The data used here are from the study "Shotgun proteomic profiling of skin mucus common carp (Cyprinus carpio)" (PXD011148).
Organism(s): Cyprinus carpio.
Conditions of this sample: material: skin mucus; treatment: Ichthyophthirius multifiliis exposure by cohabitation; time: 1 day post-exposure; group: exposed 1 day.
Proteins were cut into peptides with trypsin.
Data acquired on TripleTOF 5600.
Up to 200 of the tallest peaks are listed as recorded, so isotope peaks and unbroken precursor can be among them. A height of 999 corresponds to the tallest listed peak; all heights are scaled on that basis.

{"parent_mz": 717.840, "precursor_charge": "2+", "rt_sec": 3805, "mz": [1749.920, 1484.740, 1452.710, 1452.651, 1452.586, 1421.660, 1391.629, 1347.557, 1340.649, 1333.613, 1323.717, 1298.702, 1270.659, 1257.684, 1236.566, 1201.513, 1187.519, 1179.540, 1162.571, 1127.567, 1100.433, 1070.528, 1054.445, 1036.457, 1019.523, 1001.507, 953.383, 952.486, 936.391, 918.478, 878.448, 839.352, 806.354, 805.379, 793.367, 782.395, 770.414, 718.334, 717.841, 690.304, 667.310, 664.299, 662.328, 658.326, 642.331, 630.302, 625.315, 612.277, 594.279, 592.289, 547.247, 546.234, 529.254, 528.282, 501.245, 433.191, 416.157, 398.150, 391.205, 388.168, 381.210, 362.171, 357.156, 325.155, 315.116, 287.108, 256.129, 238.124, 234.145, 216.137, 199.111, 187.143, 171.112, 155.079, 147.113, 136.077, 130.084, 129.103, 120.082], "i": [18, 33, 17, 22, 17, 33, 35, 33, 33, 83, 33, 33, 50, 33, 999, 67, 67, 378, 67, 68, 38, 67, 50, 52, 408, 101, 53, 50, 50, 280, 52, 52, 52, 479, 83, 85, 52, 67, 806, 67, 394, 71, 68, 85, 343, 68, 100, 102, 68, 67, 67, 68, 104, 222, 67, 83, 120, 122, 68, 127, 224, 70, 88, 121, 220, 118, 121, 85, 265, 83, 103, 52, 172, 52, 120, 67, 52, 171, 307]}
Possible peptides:
* TPGC(cam)TLYNFFSK | 0.99
Chemical formula: C66H95N15O19S
Cleavages seen: 11 of 11
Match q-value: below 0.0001
Neutral mass: 1433.665 Da
Residues whose order the peaks leave open: none
Fragment annotation:
120.082: imm F
129.103: y1-18
130.084: y1-17
136.077: imm Y
147.113: y1
155.079: PG internal
171.112: a2
199.111: b2
216.137: y2-18
234.145: y2
256.129: b3
381.210: y3
398.150: b4-18
416.157: b4
528.282: y4
612.277: b6-18
630.302: b6
642.331: y5
667.310: y11^2+
717.841: parent^2+
793.367: b7
805.379: y6
918.478: y7
1001.507: y8-18
1019.523: y8
1036.457: b9-18
1054.445: b9
1179.540: y9
1201.513: b10
1236.566: y10
1333.613: y11